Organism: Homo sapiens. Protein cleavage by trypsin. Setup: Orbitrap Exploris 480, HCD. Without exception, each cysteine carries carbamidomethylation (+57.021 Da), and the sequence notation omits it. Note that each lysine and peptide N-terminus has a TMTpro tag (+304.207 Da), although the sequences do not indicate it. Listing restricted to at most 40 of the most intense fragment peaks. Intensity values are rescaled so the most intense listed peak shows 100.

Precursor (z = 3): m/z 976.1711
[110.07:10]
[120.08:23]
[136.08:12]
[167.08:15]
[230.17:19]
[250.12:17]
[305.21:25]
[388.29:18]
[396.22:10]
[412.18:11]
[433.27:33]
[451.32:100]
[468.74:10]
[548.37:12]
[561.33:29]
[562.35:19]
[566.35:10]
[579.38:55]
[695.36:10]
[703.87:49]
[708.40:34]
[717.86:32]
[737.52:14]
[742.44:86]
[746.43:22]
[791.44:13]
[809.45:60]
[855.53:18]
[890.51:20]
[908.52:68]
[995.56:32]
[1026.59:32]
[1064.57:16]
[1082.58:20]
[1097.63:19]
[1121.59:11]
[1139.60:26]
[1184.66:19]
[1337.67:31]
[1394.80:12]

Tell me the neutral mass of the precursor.
Evaluating 3 × (m/z − 1.00728) gives 2925.491 Da.

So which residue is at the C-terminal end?
Lysine, symbol K.

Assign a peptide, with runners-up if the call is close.
* QQFTVSSGES(ph)PPLSAGNIYQK (99%)

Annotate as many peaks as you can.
[(120.08, "F immonium"), (136.08, "Y immonium"), (305.21, "cleaved tag"), (433.27, "b1"), (451.32, "y1"), (561.33, "b2"), (562.35, "y2-NH3"), (579.38, "y2"), (708.40, "b3"), (742.44, "y3"), (746.43, "y11^2"), (791.44, "b4-H2O"), (809.45, "b4"), (855.53, "y4"), (890.51, "b5-H2O"), (908.52, "b5"), (995.56, "b6"), (1026.59, "y6"), (1064.57, "b7-H2O"), (1082.58, "b7"), (1097.63, "y7"), (1121.59, "b8-H2O"), (1139.60, "b8"), (1184.66, "y8"), (1337.67, "b10-H3PO4"), (1394.80, "y10")]

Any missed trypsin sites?
Count: 0.

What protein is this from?
WD repeat-containing protein 81 (WDR81, Q562E7), residues 1263 to 1283.

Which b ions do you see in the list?
b1, b2, b3, b4, b5, b6, b7 and b8.

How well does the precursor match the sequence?
Theoretical m/z 976.1663; mass error +4.9 ppm.